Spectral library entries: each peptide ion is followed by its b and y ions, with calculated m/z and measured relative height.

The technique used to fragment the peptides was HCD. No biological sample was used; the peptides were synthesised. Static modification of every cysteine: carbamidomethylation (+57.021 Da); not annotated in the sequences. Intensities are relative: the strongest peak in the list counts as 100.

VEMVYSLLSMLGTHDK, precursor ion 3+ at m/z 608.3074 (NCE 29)
147.113	7	y1
229.118	100	b2
262.140	6	y2
360.159	28	b3
399.199	7	y3
444.716	5	y8++
500.246	7	y4
501.258	4	y9++
557.268	43	y5
557.800	14	y10++
601.316	17	y11++
670.352	39	y6
682.848	37	y12++
732.382	17	y13++
797.902	35	y14++
801.392	26	y7
862.423	16	y15++
888.424	95	y8
1001.508	60	y9
1114.593	20	y10
1201.625	35	y11
1364.688	27	y12

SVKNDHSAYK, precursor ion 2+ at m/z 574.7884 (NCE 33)
147.113	49	y1
187.108	22	b2
310.176	25	y2
381.213	15	y3
468.245	19	y4
481.738	100	y8++
531.272	25	y9++
605.304	48	y5
681.331	17	b6
720.331	26	y6
834.374	96	y7
839.401	21	b8
962.469	98	y8
1002.464	21	b9

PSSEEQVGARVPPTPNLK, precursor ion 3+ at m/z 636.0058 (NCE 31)
147.113	15	y1
185.092	25	b2
260.197	10	y2
272.124	3	b3
374.240	2	y3
383.727	4	y7++
401.167	6	b4
471.293	27	y4
521.252	7	b10++
530.209	1	b5
546.830	1	y10++
570.786	7	b11++
572.340	1	y5
575.341	10	y11++
624.875	7	y12++
658.268	4	b6
669.393	5	y6
688.904	13	y13++
718.362	9	b14++
753.425	18	y14++
766.446	26	y7
817.947	11	y15++
823.910	7	b16++
861.463	65	y16++
865.514	4	y8
904.979	100	y17++
1092.652	1	y10
1140.564	5	b11
1149.674	9	y11
1248.742	4	y12

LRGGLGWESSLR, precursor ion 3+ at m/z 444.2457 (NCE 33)
175.119	35	y1
188.121	1	y3++
249.163	3	b5++
270.192	4	b2
288.203	12	y2
370.714	3	b7++
375.235	24	y3
384.235	7	b4
435.235	4	b8++
462.267	100	y4
497.319	16	b5
554.341	80	b6
591.310	58	y5
609.323	1	y11++
740.420	31	b7
777.389	3	y6
834.410	1	y7
869.463	3	b8

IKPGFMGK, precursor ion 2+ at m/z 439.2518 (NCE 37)
147.113	36	y1
204.134	34	y2
242.186	9	b2
318.662	12	y6++
335.175	43	y3
339.239	2	b3
482.243	18	y4
539.265	33	y5
636.317	100	y6
764.412	5	y7

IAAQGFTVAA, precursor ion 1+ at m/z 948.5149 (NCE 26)
161.092	3	y2
185.128	26	b2
256.166	20	b3
260.160	8	y3
361.208	8	y4
384.224	54	b4
441.246	35	b5
508.277	10	y5
565.298	11	y6
588.314	82	b6
689.362	62	b7
693.357	28	y7
764.394	22	y8
788.430	100	b8
859.467	53	b9

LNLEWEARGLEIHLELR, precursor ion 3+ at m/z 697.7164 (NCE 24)
175.119	10	y1
228.134	77	b2
288.203	23	y2
334.198	18	y5++
341.218	22	b3
390.740	17	y6++
417.246	5	y3
455.261	3	y7++
470.261	14	b4
506.764	4	b8++
530.330	17	y4
591.817	8	b10++
653.883	17	y11++
656.338	19	b11++
656.340	19	b5
667.389	22	y5
712.880	3	b12++
718.404	26	y12++
780.473	8	y6
781.410	13	b13++
811.444	86	y13++
837.952	4	b14++
875.965	70	y14++
902.473	22	b15++
909.515	8	y7
932.507	100	y15++
989.529	31	y16++
1012.521	4	b8
1079.621	4	y9
1311.669	5	b11
1424.753	6	b12

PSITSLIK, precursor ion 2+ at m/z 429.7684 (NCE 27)
147.113	31	y1
185.092	31	b2
260.197	11	y2
298.176	7	b3
460.313	8	y4
486.256	4	b5
561.361	29	y5
599.340	9	b6
674.445	53	y6
761.477	100	y7

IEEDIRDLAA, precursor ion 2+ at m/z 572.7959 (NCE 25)
161.092	15	y2
243.134	56	b2
274.176	1	y3
372.177	5	b3
436.211	10	b7++
451.733	1	y8++
487.203	5	b4
492.753	17	b8++
516.254	3	y9++
528.272	16	b9++
545.304	9	y5
600.288	1	b5
658.388	14	y6
756.389	3	b6
773.415	20	y7
871.416	14	b7
902.458	100	y8
984.500	26	b8
1031.500	35	y9
1055.537	6	b9

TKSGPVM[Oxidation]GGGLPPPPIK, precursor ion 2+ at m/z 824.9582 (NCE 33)
147.113	7	y1
230.150	16	b2
260.197	1	y2
317.182	7	b3
357.250	16	y3
374.203	6	b4
454.302	53	y4
501.258	1	b11++
549.784	11	b12++
551.355	37	y5
570.325	2	b6
598.311	8	b13++
638.360	8	y13++
646.837	2	b14++
648.408	100	y6
666.871	5	y14++
695.363	2	b15++
710.387	5	y15++
717.360	1	b7
751.905	2	b16++
761.492	2	y7
774.434	4	y16++
818.513	3	y8
875.535	6	y9
888.424	2	b10
932.556	25	y10
1001.508	28	b11
1079.592	11	y11
1098.561	5	b12
1178.660	1	y12
1195.614	2	b13
1275.713	5	y13
1332.734	2	y14
1419.766	7	y15

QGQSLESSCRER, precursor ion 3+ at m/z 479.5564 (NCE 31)
175.119	9	y1
186.087	12	b2
304.162	1	y2
310.650	1	y4++
314.146	1	b3
354.166	4	y5++
397.682	46	y6++
462.204	89	y7++
518.746	45	y8++
562.262	100	y9++
567.254	2	b10++
626.291	27	y10++
631.775	2	b11++
654.802	29	y11++
794.357	1	y6

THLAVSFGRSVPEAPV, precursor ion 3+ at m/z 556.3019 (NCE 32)
118.086	1	y1
212.121	1	b4++
215.139	100	y2
239.114	44	b2
286.176	4	y3
352.198	24	b3
423.235	11	b4
485.267	1	b9++
512.271	1	y5
522.303	5	b5
528.783	6	b10++
529.785	1	y10++
578.317	9	b11++
609.336	1	b6
626.844	2	b12++
691.365	10	b13++
698.372	1	y7
726.883	4	b14++
756.404	1	b7
969.526	1	b9
1056.558	1	b10
1058.563	1	y10
1155.627	6	b11
1381.722	1	b13